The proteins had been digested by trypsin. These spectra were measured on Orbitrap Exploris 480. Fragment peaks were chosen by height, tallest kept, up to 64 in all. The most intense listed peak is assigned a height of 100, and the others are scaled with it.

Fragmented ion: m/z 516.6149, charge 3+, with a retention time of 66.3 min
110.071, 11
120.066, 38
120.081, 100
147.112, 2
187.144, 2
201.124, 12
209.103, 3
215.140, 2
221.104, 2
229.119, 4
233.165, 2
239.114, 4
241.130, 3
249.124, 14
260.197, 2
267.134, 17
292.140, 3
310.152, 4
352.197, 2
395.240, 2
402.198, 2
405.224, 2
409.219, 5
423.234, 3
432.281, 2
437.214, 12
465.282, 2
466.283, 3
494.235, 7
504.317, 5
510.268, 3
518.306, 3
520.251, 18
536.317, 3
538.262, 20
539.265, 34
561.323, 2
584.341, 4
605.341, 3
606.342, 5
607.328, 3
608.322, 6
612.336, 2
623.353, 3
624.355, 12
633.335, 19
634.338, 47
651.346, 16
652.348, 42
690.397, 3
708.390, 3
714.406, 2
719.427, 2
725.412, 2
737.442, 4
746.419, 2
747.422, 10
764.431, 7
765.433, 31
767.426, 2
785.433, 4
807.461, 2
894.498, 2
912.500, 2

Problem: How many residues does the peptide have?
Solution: The peptide has 14 residues.

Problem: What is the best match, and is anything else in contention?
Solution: TGKDPIEVFETALK (confidence 0.99)

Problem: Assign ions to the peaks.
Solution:
| m/z | ion |
|---|---|
| 147.11 | y_1 |
| 260.20 | y_2 |
| 432.28 | y_4 |
| 561.32 | y_5 |
| 708.39 | y_6 |
| 807.46 | y_7 |
| 402.20 | b_4 |
| 612.34 | b_6 |
| 584.34 | a_6 |
| 120.08 | immonium F |

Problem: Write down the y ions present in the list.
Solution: y1, y2, y4, y5, y6 and y7.

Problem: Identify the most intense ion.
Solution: The annotation at m/z 120.081 is immonium F, which stands for the immonium ion of phenylalanine.

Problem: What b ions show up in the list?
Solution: b4 and b6.

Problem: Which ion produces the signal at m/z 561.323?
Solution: The m/z 561.323 peak is y_5, meaning the last 5 residues (ETALK), charge 1+.